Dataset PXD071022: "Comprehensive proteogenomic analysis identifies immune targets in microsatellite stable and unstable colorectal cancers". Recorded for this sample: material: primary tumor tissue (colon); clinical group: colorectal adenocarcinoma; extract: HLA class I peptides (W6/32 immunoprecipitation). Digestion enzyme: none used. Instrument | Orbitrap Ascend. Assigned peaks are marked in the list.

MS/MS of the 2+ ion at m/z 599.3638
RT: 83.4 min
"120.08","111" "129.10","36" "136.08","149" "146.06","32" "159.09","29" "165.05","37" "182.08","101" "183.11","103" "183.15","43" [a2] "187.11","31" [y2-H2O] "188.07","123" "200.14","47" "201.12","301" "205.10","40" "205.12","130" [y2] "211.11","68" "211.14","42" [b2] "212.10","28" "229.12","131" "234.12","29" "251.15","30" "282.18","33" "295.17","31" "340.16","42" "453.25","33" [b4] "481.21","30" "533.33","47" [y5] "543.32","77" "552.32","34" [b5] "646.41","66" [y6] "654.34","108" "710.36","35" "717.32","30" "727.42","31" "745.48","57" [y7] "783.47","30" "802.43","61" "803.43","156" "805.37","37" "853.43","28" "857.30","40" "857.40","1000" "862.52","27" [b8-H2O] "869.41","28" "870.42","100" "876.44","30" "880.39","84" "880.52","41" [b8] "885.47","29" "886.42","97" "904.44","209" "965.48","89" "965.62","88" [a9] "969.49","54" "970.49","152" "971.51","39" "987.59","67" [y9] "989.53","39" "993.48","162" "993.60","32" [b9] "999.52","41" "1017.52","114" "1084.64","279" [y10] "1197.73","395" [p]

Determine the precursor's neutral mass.
1196.713 Da [(m/z − 1.00728) × 2].

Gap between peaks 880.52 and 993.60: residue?
The difference is 113.08, which corresponds to leucine or isoleucine (L/I), residue mass 113.08.

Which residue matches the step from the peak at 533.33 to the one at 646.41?
The peaks are 113.08 apart, matching leucine or isoleucine (L/I) with residue mass 113.08.

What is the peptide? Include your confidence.
LPNQVLKSISV - near certain, 99%

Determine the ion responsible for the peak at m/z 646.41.
m/z 646.41 corresponds to y6, i.e. the last 6 residues (LKSISV), charge 1+.